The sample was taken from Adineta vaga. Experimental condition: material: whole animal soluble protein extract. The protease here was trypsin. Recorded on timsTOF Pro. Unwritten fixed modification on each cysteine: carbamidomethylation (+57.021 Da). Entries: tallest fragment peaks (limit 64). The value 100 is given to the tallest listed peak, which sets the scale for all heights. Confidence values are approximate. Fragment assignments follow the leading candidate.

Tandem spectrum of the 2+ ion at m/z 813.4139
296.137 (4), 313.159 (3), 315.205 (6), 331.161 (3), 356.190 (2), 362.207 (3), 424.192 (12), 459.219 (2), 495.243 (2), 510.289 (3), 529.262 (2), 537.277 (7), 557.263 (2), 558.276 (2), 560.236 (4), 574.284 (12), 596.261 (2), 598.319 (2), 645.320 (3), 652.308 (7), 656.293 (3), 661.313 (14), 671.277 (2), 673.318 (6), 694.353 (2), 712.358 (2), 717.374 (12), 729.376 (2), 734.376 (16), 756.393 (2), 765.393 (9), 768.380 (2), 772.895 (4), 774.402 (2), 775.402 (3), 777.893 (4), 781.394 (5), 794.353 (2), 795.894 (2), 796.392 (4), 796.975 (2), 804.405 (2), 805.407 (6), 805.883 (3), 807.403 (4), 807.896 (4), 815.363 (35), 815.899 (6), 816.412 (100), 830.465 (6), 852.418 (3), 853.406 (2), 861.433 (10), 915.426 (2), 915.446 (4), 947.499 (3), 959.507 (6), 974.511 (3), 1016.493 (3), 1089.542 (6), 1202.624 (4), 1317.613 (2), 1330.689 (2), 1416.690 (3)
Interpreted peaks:
362.21  y3 +NTK
574.28  y5 +PD
661.31  y6 +S
774.40  y7 +I
861.43  y8 +S
974.51  y9 +I
1089.54  y10 +D
1202.62  y11 +L
1330.69  y12 +Q
734.38  y13++ +H
777.89  y14++ +S
296.14  b3 +ASH
424.19  b4 +Q
537.28  b5 +L
652.31  b6 +D
765.39  b7 +I
852.42  b8 +S
459.22  y4-H2O
557.26  y5-NH3
756.39  y7-H2O
947.50  b9-H2O
804.41  precursor-H2O++
Matches:
#1 ASHQLDISISPDNTK [0.99]
Theoretical neutral mass: 1624.8057 Da
Share of listed intensity explained: 32%
Bond coverage: 11 of 14
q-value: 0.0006
Measured neutral mass: 1624.813 Da